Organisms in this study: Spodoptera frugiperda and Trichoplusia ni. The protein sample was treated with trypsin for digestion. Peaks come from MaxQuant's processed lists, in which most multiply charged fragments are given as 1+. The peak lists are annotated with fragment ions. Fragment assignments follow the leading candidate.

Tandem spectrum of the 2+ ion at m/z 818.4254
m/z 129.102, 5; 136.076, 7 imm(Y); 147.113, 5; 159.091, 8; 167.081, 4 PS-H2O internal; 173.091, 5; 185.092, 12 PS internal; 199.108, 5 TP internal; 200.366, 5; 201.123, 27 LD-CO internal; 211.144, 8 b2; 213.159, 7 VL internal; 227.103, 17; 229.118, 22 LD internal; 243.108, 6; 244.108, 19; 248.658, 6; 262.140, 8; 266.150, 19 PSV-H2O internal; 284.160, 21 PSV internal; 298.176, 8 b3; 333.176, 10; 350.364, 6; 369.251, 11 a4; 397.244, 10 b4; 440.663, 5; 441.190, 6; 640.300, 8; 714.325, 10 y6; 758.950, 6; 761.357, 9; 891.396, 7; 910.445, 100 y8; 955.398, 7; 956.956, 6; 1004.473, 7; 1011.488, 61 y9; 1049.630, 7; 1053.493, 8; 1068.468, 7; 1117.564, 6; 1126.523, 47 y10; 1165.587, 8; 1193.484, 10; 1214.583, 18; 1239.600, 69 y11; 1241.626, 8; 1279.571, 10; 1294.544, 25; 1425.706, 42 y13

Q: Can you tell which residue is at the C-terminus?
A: R = arginine.

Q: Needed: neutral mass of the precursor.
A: Subtract 1.00728 from the m/z and multiply the result by 2: 1634.836 Da.

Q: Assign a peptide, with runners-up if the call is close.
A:
1) IPSVLDTPVYTMSGR: 99%

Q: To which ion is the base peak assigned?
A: For m/z 910.445, the assignment is y8: the last 8 residues (PVYTMSGR), charge 1+.

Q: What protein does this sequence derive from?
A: Uncharacterized protein LOC113508408 isoform X1 (LOC113508408, A0A7E5X3K0, Trichoplusia ni), residues 1184 to 1198.